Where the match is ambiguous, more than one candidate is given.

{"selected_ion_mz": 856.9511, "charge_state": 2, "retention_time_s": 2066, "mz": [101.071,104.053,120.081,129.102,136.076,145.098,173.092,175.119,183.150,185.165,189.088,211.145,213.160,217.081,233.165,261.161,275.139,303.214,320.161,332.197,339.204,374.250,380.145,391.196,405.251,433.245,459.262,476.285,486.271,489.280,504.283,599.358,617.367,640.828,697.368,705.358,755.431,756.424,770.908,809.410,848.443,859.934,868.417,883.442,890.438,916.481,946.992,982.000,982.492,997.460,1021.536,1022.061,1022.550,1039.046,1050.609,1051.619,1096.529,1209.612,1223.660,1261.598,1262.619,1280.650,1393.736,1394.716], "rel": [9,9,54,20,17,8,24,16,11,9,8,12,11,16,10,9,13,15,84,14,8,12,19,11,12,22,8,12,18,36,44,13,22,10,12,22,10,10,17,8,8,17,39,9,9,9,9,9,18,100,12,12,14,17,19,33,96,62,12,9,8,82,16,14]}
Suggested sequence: TAFIALVEYTDGEKR, firm, 99%
Theoretical neutral mass: 1711.8781 Da
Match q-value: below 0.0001
Species: Cellulophaga lytica
Observed mass: 1711.888 Da
Matched peaks: imm. F at 120.081, imm. Y at 136.076, a2 at 145.098, b2 at 173.092, y1 at 175.119, int(LV-28) at 185.165, int(TD-28) at 189.088, int(LV) at 213.160, int(TD) at 217.081, int(FI-28) at 233.165, int(FI) at 261.161, y2 at 303.214, b3 at 320.161, int(AFI) at 332.197, int(YTD) at 380.145, a4 at 405.251, b4 at 433.245, a5 at 476.285, b5-18 at 486.271, y4 at 489.280, b5 at 504.283, b6-18 at 599.358, b6 at 617.367, y11^2 at 640.828, y12^2 at 697.368, y6 at 705.358, y13^2 at 770.908, y7 at 868.417, y8 at 997.460, y9 at 1096.529, y10 at 1209.612, y11 at 1280.650, y12 at 1393.736

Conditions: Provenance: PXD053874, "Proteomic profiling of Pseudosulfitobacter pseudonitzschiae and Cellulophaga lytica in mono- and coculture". Organisms in this study: Cellulophaga lytica and Pseudosulfitobacter pseudonitzschiae. Sample conditions: material: cells from agar colonies; medium: RMAR agar (1.2% agar). The enzyme used for digestion was trypsin. Data were collected with HCD fragmentation on Orbitrap Exploris 480.